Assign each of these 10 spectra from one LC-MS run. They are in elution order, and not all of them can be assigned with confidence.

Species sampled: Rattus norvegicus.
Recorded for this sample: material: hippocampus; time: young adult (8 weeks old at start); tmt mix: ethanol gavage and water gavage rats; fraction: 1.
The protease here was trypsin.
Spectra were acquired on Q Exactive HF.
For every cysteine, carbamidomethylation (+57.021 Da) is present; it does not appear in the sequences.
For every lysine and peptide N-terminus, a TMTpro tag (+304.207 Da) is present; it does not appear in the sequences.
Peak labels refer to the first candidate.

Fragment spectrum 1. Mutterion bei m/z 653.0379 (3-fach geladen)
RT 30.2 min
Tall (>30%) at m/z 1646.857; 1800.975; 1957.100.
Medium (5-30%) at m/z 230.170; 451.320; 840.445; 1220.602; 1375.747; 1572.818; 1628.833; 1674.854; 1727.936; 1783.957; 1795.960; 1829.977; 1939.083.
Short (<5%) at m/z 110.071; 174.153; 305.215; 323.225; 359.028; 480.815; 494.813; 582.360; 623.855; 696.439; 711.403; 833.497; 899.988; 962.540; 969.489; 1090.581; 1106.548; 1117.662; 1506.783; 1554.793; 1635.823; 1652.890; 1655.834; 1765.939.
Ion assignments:
  451.320 y1 +K
  582.360 y2 +M
  711.403 y3 +E
  840.445 y4 +E
  969.489 y5 +E
  1106.548 y6 +H
  494.813 b3++ +KNH
  1117.662 b4 +E
  623.855 b5++ +E
  1375.747 b6 +E
  1506.783 b7 +M
  1957.100 prec
  110.071 immonium H
  305.215 intact tag
First choice: KNHEEEMK
Confidence: 90%
Competing matches: none in contention

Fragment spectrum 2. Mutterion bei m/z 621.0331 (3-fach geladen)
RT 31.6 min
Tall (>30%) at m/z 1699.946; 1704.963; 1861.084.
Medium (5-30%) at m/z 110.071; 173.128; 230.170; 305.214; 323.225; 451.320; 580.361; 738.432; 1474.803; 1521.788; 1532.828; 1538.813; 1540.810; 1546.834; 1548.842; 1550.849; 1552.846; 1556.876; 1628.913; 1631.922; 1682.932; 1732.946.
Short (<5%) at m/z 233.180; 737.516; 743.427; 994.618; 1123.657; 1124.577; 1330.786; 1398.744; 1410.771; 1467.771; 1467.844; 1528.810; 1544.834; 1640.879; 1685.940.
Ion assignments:
  451.320 y1 +K
  580.361 y2 +E
  738.432 y4 +GT
  1124.577 y7 +QEE
  737.516 b1 +K
  994.618 b3 +QE
  1123.657 b4 +E
  1410.771 b7 +GTE
  1861.084 prec
  305.214 intact tag
First choice: KQEEGTEK
Confidence: 90%
Competing matches: none in contention

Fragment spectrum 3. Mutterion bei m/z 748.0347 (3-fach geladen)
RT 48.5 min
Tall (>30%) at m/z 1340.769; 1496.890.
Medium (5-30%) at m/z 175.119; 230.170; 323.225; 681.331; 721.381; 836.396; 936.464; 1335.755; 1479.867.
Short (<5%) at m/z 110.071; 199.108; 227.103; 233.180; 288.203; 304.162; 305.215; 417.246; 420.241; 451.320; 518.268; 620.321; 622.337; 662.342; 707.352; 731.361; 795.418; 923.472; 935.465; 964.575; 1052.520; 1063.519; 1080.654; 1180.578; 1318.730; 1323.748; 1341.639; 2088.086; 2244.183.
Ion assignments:
  175.119 y1 +R
  518.268 y4 +QQS
  681.331 y5 +Y
  620.321 b3 +AED
  707.352 b4 +S
  836.396 b5 +E
  935.465 b6 +V
  1063.519 b7 +Q
  305.215 intact tag
First choice: AEDSEVQQEQIYQQSR
Confidence: 90%
Competing matches: none in contention

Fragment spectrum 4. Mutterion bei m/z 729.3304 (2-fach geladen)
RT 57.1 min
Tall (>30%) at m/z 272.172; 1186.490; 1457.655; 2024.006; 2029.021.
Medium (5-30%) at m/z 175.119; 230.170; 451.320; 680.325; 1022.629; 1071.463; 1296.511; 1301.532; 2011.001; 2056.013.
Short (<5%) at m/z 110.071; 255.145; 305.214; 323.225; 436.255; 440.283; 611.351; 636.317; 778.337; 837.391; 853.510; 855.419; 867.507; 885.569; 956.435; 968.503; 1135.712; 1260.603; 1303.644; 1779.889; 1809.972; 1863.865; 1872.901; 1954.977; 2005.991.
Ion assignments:
  175.119 y1 +R
  272.172 y2 +P
  778.337 y6
  436.255 b1 +M
  680.325 b3 +ED
  956.435 b5 +FE
  1071.463 b6 +D
  1186.490 b7 +D
  255.145 y2-NH3
  1457.655 prec
  305.214 intact tag
First choice: MEDFEDDPR
Confidence: 99%
Competing matches: none in contention

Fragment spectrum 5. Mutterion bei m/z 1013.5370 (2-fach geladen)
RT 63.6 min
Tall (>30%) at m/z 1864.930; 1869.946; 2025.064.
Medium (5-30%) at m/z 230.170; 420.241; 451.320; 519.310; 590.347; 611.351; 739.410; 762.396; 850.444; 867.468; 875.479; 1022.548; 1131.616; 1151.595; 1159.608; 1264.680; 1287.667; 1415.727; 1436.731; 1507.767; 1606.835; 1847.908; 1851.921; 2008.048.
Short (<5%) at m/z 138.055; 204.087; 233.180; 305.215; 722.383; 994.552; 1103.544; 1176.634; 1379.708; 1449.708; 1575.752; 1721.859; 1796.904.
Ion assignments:
  451.320 y1 +K
  611.351 y2 +C
  739.410 y3 +Q
  867.468 y4 +Q
  1151.595 y6 +FH
  1264.680 y7 +I
  1379.708 y8 +D
  1436.731 y9 +G
  1507.767 y10 +A
  1606.835 y11 +V
  420.241 b1 +D
  519.310 b2 +V
  590.347 b3 +A
  762.396 b5 +GD
  875.479 b6 +I
  1022.548 b7 +F
  1159.608 b8 +H
  1287.667 b9 +Q
  1415.727 b10 +Q
  1575.752 b11 +C
  722.383 y3-NH3
  850.444 y4-NH3
  994.552 a7
  1131.616 a8
  305.215 intact tag
First choice: DVAGDIFHQQCK
Confidence: 99%
Competing matches: none in contention

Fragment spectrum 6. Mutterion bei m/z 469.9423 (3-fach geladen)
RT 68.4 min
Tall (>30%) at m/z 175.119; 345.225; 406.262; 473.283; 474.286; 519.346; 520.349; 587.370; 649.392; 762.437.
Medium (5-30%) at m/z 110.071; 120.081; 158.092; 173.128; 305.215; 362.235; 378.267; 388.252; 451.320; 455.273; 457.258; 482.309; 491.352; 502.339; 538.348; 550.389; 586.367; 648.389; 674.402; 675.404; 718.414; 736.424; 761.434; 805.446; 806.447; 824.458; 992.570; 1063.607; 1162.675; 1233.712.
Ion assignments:
  175.119 y1 +R
  345.225 y3 +GL
  473.283 y4 +Q
  586.367 y5 +I
  406.262 b1 +T
  519.346 b2 +L
  648.389 b3 +E
  1233.712 b9
  158.092 y1-NH3
  455.273 y4-H2O
  378.267 a1
  491.352 a2
  305.215 intact tag
First choice: TLESSIQGLR
Confidence: 99%
Competing matches: none in contention

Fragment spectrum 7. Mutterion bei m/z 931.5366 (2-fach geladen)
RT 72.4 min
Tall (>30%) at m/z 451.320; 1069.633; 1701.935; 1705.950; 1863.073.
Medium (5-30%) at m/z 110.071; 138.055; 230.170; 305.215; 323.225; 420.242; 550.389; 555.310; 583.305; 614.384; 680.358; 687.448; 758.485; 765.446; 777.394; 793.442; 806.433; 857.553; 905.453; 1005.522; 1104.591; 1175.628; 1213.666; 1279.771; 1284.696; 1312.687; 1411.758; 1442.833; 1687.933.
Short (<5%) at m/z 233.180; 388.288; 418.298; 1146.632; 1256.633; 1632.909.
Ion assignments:
  451.320 y1 +K
  550.389 y2 +V
  687.448 y3 +H
  758.485 y4 +A
  857.553 y5 +V
  1069.633 y7 +PD
  1279.771 y9 +PL
  1442.833 y10 +Y
  420.242 b1 +D
  583.305 b2 +Y
  680.358 b3 +P
  793.442 b4 +L
  1005.522 b6 +PD
  1104.591 b7 +V
  1175.628 b8 +A
  1312.687 b9 +H
  1411.758 b10 +V
  555.310 a2
  765.446 a4
  1284.696 a9
  110.071 immonium H
  305.215 intact tag
First choice: DYPLPDVAHVK
Confidence: 99%
Competing matches: none in contention

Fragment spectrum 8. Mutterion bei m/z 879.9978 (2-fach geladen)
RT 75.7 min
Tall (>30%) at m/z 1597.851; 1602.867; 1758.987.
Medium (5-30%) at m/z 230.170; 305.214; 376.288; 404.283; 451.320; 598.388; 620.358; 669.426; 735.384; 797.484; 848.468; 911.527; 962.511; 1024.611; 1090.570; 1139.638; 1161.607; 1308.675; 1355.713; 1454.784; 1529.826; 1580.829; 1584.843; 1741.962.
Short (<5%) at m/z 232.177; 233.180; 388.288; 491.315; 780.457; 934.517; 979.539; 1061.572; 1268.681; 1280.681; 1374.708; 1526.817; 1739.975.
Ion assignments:
  451.320 y1 +K
  598.388 y2 +F
  669.426 y3 +A
  797.484 y4 +Q
  911.527 y5 +N
  1024.611 y6 +L
  1139.638 y7 +D
  1268.681 y8 +E
  1355.713 y9 +S
  404.283 b1 +V
  491.315 b2 +S
  620.358 b3 +E
  735.384 b4 +D
  848.468 b5 +L
  962.511 b6 +N
  1090.570 b7 +Q
  1161.607 b8 +A
  1308.675 b9 +F
  780.457 y4-NH3
  376.288 a1
  934.517 a6
  1280.681 a9
  1758.987 prec
  305.214 intact tag
First choice: VSEDLNQAFK
Confidence: 99%
Competing matches: none in contention

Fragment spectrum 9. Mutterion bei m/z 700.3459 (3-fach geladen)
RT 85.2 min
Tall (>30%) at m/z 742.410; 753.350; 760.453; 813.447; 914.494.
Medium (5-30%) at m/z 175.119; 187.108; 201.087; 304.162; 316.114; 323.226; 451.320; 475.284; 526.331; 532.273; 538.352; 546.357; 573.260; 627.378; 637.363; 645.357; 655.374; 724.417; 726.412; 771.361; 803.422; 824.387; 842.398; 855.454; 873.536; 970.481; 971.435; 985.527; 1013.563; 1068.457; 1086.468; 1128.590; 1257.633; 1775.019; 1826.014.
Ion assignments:
  175.119 y1 +R
  304.162 y2 +E
  532.273 y4 +VE
  645.357 y5 +L
  742.410 y6 +P
  813.447 y7 +A
  914.494 y8 +T
  1013.563 y9 +V
  1128.590 y10 +D
  1257.633 y11 +E
  573.260 b2 +ST[Phospho]
  771.361 b4 +PT
  842.398 b5 +A
  971.435 b6 +E
  1086.468 b7 +D
  475.284 b2-H3PO4
  753.350 b4-H2O
  824.387 b5-H2O
  1068.457 b7-H2O
  201.087 int(AE)
  316.114 int(AED)
First choice: ST[Phospho]PTAEDVTAPLVEER
Confidence: 80%
Competing matches: S[Phospho]TPTAEDVTAPLVEER (prob. 20%)
The doubt is over which residue is modified.

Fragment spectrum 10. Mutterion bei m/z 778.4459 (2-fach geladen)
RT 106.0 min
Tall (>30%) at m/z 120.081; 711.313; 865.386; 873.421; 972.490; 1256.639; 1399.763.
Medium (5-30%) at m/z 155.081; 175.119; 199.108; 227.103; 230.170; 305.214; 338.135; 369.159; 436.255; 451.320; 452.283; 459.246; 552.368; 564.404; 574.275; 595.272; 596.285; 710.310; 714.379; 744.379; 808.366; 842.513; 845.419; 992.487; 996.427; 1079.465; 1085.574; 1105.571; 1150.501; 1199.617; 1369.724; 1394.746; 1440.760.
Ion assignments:
  451.320 y1 +K
  564.404 y2 +L
  842.513 y4 +MF
  452.283 b1 +F
  714.379 b3 +FD
  845.419 b4 +M
  992.487 b5 +F
  1105.571 b6 +L
  120.081 immonium F
  305.214 intact tag
First choice: FFDMFLK
Confidence: 99%
Competing matches: none in contention